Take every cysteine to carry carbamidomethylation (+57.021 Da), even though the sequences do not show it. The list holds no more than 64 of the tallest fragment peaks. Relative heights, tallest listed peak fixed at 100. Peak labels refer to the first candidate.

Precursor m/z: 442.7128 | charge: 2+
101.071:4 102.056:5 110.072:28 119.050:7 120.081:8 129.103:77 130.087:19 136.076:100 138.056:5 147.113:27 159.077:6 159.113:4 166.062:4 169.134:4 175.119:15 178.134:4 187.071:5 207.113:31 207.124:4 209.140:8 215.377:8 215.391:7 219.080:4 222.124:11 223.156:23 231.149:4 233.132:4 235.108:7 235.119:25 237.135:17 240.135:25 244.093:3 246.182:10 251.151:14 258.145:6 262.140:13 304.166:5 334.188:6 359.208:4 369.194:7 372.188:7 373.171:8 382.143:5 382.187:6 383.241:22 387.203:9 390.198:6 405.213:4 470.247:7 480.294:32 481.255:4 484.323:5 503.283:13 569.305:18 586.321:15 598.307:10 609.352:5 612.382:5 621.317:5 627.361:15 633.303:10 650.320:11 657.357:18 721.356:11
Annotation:
* 147.113 = y1 +K
* 262.140 = y2 +D
* 390.198 = y3 +Q
* 503.283 = y4 +L
* 650.320 = y5 +M[+15.9949]
* 721.356 = y6 +A
* 235.108 = b2 +YA
* 382.143 = b3 +M[+15.9949]
* 129.103 = y1-H2O
* 130.087 = y1-NH3
* 372.188 = y3-H2O
* 373.171 = y3-NH3
* 586.321 = y5-CH4SO
* 657.357 = y6-CH4SO
* 207.113 = a2
* 101.071 = immonium Q
* 136.076 = immonium Y
Candidate peptides:
- YAM[+15.9949]LQDK, secure
Formula: C38H61N9O13S
Theoretical neutral mass: 883.4110 Da
Precursor mass error: +0.1 ppm
Explained intensity: 45%
Cleavages seen: 6 of 6
Source protein: Death domain-associated protein 6 (DAXX, Q9UER7)
Protein positions: 379-385
Neutral mass: 883.411 Da
Order taken from the database: none

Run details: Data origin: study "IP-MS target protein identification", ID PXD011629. Sample conditions: material: SDS-PAGE gel band of immunoprecipitate; treatment: immunoprecipitation with monoclonal antibody; extract: antibody pull-down, in-gel digest. Digestion protease: trypsin. Peptide fragmentation: HCD.